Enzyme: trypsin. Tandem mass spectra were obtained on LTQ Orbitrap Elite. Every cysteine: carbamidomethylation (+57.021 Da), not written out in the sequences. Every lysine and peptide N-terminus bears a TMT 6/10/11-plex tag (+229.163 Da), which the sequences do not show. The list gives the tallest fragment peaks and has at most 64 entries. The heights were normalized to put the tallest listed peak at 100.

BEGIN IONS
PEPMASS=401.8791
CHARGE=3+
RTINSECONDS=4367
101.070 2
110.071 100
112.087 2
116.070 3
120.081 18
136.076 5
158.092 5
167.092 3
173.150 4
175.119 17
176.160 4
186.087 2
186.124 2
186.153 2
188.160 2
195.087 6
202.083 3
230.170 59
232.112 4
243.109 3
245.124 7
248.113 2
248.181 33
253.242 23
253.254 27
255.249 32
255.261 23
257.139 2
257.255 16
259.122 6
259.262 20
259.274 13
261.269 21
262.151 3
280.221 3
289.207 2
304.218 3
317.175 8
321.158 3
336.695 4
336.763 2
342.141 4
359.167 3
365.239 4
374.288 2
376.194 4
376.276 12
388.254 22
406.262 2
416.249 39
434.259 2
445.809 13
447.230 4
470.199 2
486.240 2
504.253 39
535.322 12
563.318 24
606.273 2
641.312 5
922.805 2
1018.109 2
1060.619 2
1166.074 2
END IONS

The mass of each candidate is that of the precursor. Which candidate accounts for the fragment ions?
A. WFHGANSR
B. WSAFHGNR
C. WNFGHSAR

Result: A, WFHGANSR.

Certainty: 0.90
Annotated peaks: 110.071 (immonium H); 112.087 (immonium R-NH3); 120.081 (immonium F); 158.092 (y1-NH3); 167.092 (int. HG-CO); 175.119 (y1); 186.087 (int. AN); 195.087 (int. HG); 202.083 (int. NS); 230.170 (intact tag); 243.109 (int. GAN); 245.124 (y2-NH3); 262.151 (y2); 321.158 (y6 2+); 359.167 (y3-NH3); 376.194 (y3); 388.254 (a1); 416.249 (b1); 447.230 (y4); 486.240 (y5-H2O); 504.253 (y5); 535.322 (a2); 563.318 (b2); 641.312 (y6)